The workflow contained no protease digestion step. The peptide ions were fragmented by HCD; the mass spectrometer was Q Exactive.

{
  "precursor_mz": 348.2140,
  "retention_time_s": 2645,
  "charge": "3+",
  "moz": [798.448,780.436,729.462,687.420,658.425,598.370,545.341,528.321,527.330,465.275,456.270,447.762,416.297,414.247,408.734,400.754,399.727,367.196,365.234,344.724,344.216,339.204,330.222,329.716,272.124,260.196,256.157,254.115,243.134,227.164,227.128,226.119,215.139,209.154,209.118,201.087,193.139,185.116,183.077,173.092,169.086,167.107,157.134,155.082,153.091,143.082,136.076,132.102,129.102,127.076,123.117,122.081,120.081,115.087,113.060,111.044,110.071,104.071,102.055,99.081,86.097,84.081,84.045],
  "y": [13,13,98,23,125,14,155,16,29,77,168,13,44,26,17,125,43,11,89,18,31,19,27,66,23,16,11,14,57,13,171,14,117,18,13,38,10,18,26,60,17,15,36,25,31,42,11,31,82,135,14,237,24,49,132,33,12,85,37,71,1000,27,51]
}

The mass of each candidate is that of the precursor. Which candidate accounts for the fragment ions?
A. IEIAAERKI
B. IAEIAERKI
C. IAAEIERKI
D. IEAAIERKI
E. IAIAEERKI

Choice D, IEAAIERKI. Matching b and y ions: 10 for A, 8 for B, 8 for C, 12 for D and 6 for E.

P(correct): 0.99
Annotated peaks: immonium E-H2O at 84.05 | immonium K-NH3 at 84.08 | immonium L/I at 86.10 | immonium E at 102.06 | int(AA-CO) at 115.09 | y1 at 132.10 | int(AA) at 143.08 | int(EA-CO) at 173.09 | int(EA-H2O) at 183.08 | int(EA) at 201.09 | a2 at 215.14 | b2 at 243.13 | int(EAA-H2O) at 254.12 | y2 at 260.20 | int(EAA) at 272.12 | y5++ at 329.72 | y6++ at 365.23 | b4-H2O at 367.20 | y7++ at 400.75 | int(ERK) at 414.25 | y3 at 416.30 | b8++ at 456.27 | y8++ at 465.28 | y4-H2O at 527.33 | y4 at 545.34 | y5 at 658.43 | y6 at 729.46